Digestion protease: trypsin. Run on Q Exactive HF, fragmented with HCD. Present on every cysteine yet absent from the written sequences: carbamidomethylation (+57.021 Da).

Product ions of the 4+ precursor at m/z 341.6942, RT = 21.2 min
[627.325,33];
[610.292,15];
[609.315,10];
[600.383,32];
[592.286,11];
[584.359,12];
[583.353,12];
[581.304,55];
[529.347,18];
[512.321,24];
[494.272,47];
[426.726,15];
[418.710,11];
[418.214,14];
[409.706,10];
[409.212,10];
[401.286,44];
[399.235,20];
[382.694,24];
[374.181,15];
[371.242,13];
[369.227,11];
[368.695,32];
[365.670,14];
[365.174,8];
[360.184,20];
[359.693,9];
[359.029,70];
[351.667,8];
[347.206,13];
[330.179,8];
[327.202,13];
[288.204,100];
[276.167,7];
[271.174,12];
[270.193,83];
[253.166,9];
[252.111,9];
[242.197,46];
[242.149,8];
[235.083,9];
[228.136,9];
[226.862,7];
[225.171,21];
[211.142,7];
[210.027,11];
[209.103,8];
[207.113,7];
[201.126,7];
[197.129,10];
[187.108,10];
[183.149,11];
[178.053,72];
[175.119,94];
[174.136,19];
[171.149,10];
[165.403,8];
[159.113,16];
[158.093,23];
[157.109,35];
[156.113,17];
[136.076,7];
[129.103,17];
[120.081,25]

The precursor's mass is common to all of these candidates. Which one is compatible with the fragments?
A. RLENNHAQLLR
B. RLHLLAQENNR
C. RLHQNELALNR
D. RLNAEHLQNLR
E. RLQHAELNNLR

(A)
For the b and y ions, the match counts are 11 for A, 2 for B, 2 for C, 4 for D and 3 for E.

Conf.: 99%
Fragment ions: y1-H2O = 157.109, y1-NH3 = 158.093, y1 = 175.119, HA internal = 209.103, QL internal = 242.149, a2 = 242.197, NH internal = 252.111, b2-NH3 = 253.166, b2 = 270.193, y2-NH3 = 271.174, y2 = 288.204, y6 2+ = 369.227, a3 = 371.242, b6-NH3 2+ = 374.181, b6 2+ = 382.694, b3 = 399.235, y3 = 401.286, b7-H2O 2+ = 409.212, b7 2+ = 418.214, y4-NH3 = 512.321, y4 = 529.347, y5-NH3 = 583.353, y5 = 600.383, b5-H2O = 609.315, b5-NH3 = 610.292, b5 = 627.325